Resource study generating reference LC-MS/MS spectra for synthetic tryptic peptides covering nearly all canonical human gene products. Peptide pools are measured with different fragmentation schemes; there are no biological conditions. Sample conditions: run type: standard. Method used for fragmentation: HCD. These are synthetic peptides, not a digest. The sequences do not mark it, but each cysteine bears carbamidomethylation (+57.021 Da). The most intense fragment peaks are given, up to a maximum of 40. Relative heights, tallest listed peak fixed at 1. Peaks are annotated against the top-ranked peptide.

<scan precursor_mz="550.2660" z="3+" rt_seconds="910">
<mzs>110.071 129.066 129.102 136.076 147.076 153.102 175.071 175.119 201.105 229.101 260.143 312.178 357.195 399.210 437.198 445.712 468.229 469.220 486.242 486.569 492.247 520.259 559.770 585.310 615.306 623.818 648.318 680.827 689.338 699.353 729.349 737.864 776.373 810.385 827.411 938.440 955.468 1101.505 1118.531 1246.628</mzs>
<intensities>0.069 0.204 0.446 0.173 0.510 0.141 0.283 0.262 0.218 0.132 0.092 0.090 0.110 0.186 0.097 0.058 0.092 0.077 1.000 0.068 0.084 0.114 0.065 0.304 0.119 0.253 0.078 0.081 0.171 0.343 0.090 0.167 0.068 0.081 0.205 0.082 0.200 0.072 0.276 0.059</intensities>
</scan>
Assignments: {"y1 +R": 175.12, "y2 +H": 312.18, "y3 +S": 399.21, "y4 +S": 486.24, "y5 +V": 585.31, "y6 +N": 699.35, "y7 +Q": 827.41, "y8 +Q": 955.47, "y9 +Y": 1118.53, "y9++": 559.77, "y10 +K": 1246.63, "y10++": 623.82, "y11++ +M": 689.34, "y12++ +P": 737.86, "y12+++": 492.25, "b2 +SS": 175.07, "y4-H2O": 468.23, "y4-NH3": 469.22, "y7-NH3": 810.39, "y8-NH3": 938.44, "y9-NH3": 1101.51, "y10-NH3++": 615.31, "y11-NH3++": 680.83, "y12-NH3++": 729.35, "a2": 147.08, "internal-PM-CO": 201.11, "internal-PM": 229.10, "internal-MK": 260.14, "internal-PMK": 357.20, "internal-PMKY": 520.26, "internal-PMKYQ": 648.32, "internal-PMKYQQ": 776.37, "imm. H": 110.07, "imm. Y": 136.08}
Top candidate: SSPMKYQQNVSSHR
Estimated confidence: almost certain, 99%
Modifications: none
Molecular formula: C68H109N23O23S
Calculated mass: 1647.7787 Da
Precursor mass error: -1.6 ppm
Intensity explained: 86%
Backbone bonds with an ion: 12 of 13
Observed mass: 1647.776 Da
Order taken from the database: none